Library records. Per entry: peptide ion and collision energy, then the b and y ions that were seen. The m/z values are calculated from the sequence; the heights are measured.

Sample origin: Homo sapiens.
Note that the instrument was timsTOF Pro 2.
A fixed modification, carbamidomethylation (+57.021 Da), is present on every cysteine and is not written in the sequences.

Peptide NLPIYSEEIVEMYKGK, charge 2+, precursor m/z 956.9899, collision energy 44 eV
325.187	71	b3
495.293	83	y4
601.334	68	b5
626.333	60	y5
688.366	82	b6
755.376	100	y6
854.444	12	y7
946.452	48	b8
967.528	89	y8
1059.536	61	b9
1096.571	62	y9
1225.613	38	y10
1312.645	68	y11
1475.709	61	y12
1588.793	47	y13
1685.845	9	y14

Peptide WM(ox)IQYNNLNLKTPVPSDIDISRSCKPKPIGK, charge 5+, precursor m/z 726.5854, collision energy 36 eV
334.122	89	b2
414.271	51	y4
447.206	61	b3
575.265	64	b4
639.419	85	y6
685.900	39	y12 2+
717.864	76	b11 2+
743.414	45	y13 2+
857.469	52	y15 2+
866.448	29	b14 2+
900.985	100	y16 2+
927.544	47	y8
949.512	69	y17 2+
966.414	55	b7
1047.572	52	y19 2+
1098.096	45	y20 2+
1193.541	14	b9

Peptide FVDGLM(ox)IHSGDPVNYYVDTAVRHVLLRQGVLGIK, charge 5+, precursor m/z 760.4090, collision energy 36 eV
247.144	64	b2
260.197	68	y2
362.171	52	b3
430.302	74	y4
594.771	66	b11 2+
643.298	55	b12 2+
792.396	69	b7
880.555	77	y16 2+
929.455	63	b8
938.068	41	y17 2+
987.602	73	y18 2+
1069.134	80	y19 2+
1150.666	94	y20 2+
1188.535	35	b11
1207.687	100	y21 2+
1285.588	35	b12
1305.748	43	y23 2+
1391.772	53	y25 2+
1435.288	48	y26 2+

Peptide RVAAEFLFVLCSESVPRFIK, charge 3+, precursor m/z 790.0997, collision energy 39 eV
282.187	29	y4 2+
330.713	68	y5 2+
337.685	79	b6 2+
394.227	80	b7 2+
407.265	50	y3
423.763	64	y7 2+
467.761	90	b8 2+
488.285	55	y8 2+
517.295	100	b9 2+
527.294	60	b5
531.801	79	y9 2+
563.366	39	y4
573.837	66	b10 2+
611.816	83	y10 2+
653.852	74	b11 2+
660.419	41	y5
668.358	55	y11 2+
674.362	63	b6
759.488	47	y6
787.446	88	b7
791.427	60	y13 2+
805.406	56	b14 2+
846.520	78	y7
934.515	98	b8
975.562	42	y8
1033.583	47	b9
1055.051	51	b18 2+
1062.594	32	y9
1111.593	47	b19 2+
1146.667	27	b10
1222.625	43	y10
1335.709	28	y11
1393.730	7	b12
1434.777	24	y12

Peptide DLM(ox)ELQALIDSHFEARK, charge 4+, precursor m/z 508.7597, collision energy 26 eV
376.154	92	b3
437.730	57	y7 2+
495.244	77	y8 2+
503.294	74	y4
505.196	84	b4
551.786	74	y9 2+
608.328	72	y10 2+
618.280	40	b5
643.846	87	y11 2+
650.362	55	y5
707.875	100	y12 2+
746.339	26	b6
787.421	47	y6
817.376	56	b7
874.453	35	y7
902.457	33	y15 2+
930.460	54	b8
989.480	73	y8
1102.564	62	y9
1215.648	47	y10

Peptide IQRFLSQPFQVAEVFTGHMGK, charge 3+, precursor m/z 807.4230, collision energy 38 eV
242.150	20	b2
335.175	21	y3
373.221	16	b6 2+
389.189	30	y7 2+
398.251	20	b3
437.251	20	b7 2+
438.723	30	y8 2+
472.234	36	y4
485.777	23	b8 2+
503.245	31	y9 2+
529.255	43	y5
538.763	36	y10 2+
545.319	51	b4
559.311	28	b9 2+
588.298	26	y11 2+
623.341	65	b10 2+
630.303	26	y6
652.327	19	y12 2+
658.404	17	b5
672.875	45	b11 2+
708.393	58	b12 2+
745.436	20	b6
772.915	65	b13 2+
774.387	40	y14 2+
777.371	80	y7
822.449	15	b14 2+
838.417	23	y15 2+
873.494	100	b7
876.440	37	y8
938.475	18	y17 2+
946.507	26	b16 2+
970.547	16	b8
1005.482	14	y9
1043.547	19	b18 2+
1076.519	77	y10
1090.059	20	y19 2+
1109.067	17	b19 2+
1117.615	14	b9
1137.578	12	b20 2+
1175.588	17	y11
1245.674	14	b10
1303.646	10	y12
1344.742	11	b11
1450.715	7	y13
1544.822	15	b13
1547.767	2	y14

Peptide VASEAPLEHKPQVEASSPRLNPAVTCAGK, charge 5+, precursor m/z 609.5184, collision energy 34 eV
435.202	22	y4
458.225	37	b5
536.250	35	y5
635.318	72	y6
642.348	51	y12 2+
693.872	72	b13 2+
729.380	42	y14 2+
764.899	44	y15 2+
803.408	39	y8
829.420	30	y16 2+
878.954	13	y17 2+
991.510	100	y19 2+
1007.521	27	b19 2+
1030.535	25	y10
1121.085	40	b21 2+
1169.611	48	b22 2+
1245.150	47	y23 2+
1657.833	31	y16

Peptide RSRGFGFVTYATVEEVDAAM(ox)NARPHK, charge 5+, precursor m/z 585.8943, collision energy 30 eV
244.140	19	b2
381.224	23	y3
435.224	26	y7 2+
454.248	41	b8 2+
504.772	71	b9 2+
506.261	30	y9 2+
537.326	15	y4
563.775	100	y10 2+
586.304	37	b10 2+
608.363	33	y5
613.309	31	y11 2+
621.823	34	b11 2+
672.346	47	b12 2+
677.830	40	y12 2+
721.881	30	b13 2+
722.406	14	y6
742.352	32	y13 2+
786.402	41	b14 2+
791.886	18	y14 2+
842.410	41	y15 2+
850.923	30	b15 2+
869.441	23	y7
1126.542	19	y10
1159.547	16	b21 2+

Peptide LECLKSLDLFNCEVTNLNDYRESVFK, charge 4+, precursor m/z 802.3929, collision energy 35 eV
243.134	74	b2
294.181	71	y2
403.165	70	b3
516.249	46	b4
536.789	64	b9 2+
609.324	21	y5
610.323	72	b10 2+
644.344	34	b5
667.345	63	b11 2+
692.846	5	y11 2+
731.376	45	b6
743.370	35	y12 2+
747.360	48	b12 2+
792.904	15	y13 2+
857.426	100	y14 2+
937.441	51	y15 2+
959.487	51	b8
994.463	83	y16 2+
1025.503	49	b17 2+
1067.997	44	y17 2+
1072.571	29	b9
1124.539	35	y18 2+
1219.639	34	b10
1238.594	24	y20 2+
1270.643	41	y10
1282.110	39	y21 2+
1333.682	36	b11